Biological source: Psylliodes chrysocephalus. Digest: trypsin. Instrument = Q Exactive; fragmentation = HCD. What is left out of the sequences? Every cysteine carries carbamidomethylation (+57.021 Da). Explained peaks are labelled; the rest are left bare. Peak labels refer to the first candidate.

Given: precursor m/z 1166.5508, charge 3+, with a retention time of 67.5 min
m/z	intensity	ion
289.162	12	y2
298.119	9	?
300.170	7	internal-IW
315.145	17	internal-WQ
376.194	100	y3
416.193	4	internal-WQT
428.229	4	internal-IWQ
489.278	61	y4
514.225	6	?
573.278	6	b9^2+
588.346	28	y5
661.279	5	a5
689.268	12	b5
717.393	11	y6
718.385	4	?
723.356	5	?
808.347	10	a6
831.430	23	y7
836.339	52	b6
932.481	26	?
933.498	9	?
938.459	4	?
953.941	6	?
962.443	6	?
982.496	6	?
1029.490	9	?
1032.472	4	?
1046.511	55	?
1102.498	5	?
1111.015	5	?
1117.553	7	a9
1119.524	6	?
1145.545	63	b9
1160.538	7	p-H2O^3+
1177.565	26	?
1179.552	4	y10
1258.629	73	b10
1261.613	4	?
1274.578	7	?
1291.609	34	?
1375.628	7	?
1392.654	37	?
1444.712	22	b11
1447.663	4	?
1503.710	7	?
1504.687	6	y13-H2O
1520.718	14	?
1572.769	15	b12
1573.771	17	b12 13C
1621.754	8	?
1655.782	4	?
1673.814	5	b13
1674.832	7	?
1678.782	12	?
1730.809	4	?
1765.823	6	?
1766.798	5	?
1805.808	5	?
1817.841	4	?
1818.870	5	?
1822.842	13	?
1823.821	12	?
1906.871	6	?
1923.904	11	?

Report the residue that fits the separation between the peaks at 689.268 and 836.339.
The peaks are 147.071 apart, matching phenylalanine (F) with residue mass 147.068.

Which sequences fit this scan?
1. LYCDHFPLVIWQTGSGTQTNM(ox)NSNEVISNR (prob. 99%)

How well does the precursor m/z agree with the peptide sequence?
By calculation the m/z is 1166.5453, which means an error of +4.7 ppm.